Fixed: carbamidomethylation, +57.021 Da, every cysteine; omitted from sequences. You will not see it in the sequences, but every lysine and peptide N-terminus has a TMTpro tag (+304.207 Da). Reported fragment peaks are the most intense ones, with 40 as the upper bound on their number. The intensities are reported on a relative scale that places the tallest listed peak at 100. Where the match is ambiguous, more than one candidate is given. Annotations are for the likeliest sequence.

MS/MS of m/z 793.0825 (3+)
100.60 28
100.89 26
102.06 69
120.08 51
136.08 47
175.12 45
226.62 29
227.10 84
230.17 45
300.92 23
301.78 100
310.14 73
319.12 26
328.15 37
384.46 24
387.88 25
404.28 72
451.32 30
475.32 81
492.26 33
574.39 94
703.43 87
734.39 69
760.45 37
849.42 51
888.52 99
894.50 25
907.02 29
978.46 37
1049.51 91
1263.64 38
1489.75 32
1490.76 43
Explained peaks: 175.12 is y1, 492.26 is y4, 734.39 is y6, 849.42 is y7, 978.46 is y8, 1049.51 is y9, 1263.64 is y11, 1489.75 is y13, 404.28 is b1, 475.32 is b2, 574.39 is b3, 703.43 is b4, 760.45 is b5, 888.52 is b6, 227.10 is int(PE), 310.14 is int(PET-H2O), 328.15 is int(PET), 102.06 is imm(E), 1490.76 is y13 13C
Candidate sequences:
* VAVEGQPETIAEDIESMVR, 0.99
Calculated monoisotopic mass: 2376.2167 Da; Matched intensity: 70%; Precursor neutral mass: 2376.226 Da

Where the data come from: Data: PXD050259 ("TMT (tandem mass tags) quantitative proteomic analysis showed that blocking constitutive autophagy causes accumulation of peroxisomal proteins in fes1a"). Sample: Arabidopsis thaliana. Sample conditions: material: seedlings; medium: MS solid medium. Proteolysis was carried out with trypsin. The mass spectrometer used was Q Exactive HF, with HCD as the fragmentation method.